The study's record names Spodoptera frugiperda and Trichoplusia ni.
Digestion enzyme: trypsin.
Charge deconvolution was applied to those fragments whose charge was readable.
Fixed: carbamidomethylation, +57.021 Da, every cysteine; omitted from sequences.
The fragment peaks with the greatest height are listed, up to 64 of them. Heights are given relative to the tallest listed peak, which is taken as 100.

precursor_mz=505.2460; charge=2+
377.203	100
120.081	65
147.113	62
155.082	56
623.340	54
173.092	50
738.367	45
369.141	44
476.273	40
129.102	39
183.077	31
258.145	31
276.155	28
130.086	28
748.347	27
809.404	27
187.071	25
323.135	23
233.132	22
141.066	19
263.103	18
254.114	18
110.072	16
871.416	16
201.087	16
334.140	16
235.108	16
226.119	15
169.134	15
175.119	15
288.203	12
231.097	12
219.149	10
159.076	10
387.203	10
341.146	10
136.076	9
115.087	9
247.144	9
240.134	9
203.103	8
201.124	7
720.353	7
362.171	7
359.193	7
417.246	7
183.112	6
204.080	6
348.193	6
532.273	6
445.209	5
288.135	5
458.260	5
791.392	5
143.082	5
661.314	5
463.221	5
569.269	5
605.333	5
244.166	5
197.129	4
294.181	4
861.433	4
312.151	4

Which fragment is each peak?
[(115.087, "internal-AA-CO"), (120.081, "imm F"), (129.102, "y1-H2O"), (130.086, "y1-NH3"), (143.082, "internal-AA"), (147.113, "y1"), (159.076, "internal-AD-CO"), (173.092, "a2"), (183.077, "b2-H2O"), (183.112, "internal-VT-H2O"), (187.071, "internal-AD"), (201.087, "b2"), (201.124, "internal-VT"), (203.103, "internal-TE-CO"), (219.149, "internal-FV-CO"), (231.097, "internal-TE"), (235.108, "internal-DF-CO"), (247.144, "internal-FV"), (254.114, "b3-H2O"), (258.145, "y2-H2O"), (263.103, "internal-DF"), (276.155, "y2"), (334.140, "internal-ADF"), (348.193, "internal-FVT"), (359.193, "y3-H2O"), (362.171, "internal-DFV"), (369.141, "b4-H2O"), (377.203, "y3"), (458.260, "y4-H2O"), (463.221, "internal-DFVT"), (476.273, "y4"), (605.333, "y5-H2O"), (623.340, "y5"), (720.353, "y6-H2O"), (738.367, "y6"), (791.392, "y7-H2O"), (809.404, "y7")]

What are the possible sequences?
EAADFVTEK, almost certain

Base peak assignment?
The ion at m/z 377.203 is y3, corresponding to the last 3 residues (TEK), charge 1+.